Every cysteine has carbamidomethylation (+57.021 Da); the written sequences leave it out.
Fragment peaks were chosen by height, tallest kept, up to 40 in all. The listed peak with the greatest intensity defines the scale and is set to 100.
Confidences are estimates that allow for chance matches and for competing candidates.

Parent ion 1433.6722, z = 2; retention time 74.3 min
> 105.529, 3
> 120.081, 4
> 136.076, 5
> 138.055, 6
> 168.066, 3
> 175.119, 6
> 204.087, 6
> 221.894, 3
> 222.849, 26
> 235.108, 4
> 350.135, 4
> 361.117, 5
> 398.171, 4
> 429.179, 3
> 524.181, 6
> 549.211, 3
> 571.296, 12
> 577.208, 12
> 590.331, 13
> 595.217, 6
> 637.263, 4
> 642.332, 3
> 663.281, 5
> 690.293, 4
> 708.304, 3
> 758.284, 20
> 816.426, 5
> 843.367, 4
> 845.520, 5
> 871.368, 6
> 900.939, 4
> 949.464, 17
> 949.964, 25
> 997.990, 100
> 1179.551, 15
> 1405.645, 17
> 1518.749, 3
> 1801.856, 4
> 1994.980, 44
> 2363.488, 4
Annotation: y19²⁺ = 997.990, y19 = 1994.980, y18²⁺+i = 949.964, b7 = 758.284, y18²⁺ = 949.464, y13 = 1405.645, y11 = 1179.551, PPPGLQ internal = 590.331, b6-H2O = 577.208, y5 = 571.296, y1 = 175.119, b5 = 524.181, b6 = 595.217, b8 = 871.368, imm(Y) = 136.076, b4 = 361.117, DYA internal = 350.135, y17²⁺ = 900.939, a8 = 843.367, YA internal = 235.108, YAY internal = 398.171, y6 = 642.332
Call: GGMDYAYIPPPGLQPEPGYGYAPNQGR at M+1, high
Modified residues: none | Monoisotopic mass: 2864.3228 Da | Matched intensity: 78% | Bonds covered: 12 of 26 | From protein: Lipoma-preferred partner (LPP, Q93052) | Protein positions: 269-295 | Organism: Homo sapiens | Residues whose order the peaks leave open: G1-D4, P11-Q14, P15-E16, P17-Y21, P23-G26

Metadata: Sample: Homo sapiens. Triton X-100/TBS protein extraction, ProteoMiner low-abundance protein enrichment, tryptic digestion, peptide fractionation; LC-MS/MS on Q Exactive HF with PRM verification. The proteins underwent trypsin digestion. The method of fragmentation was HCD.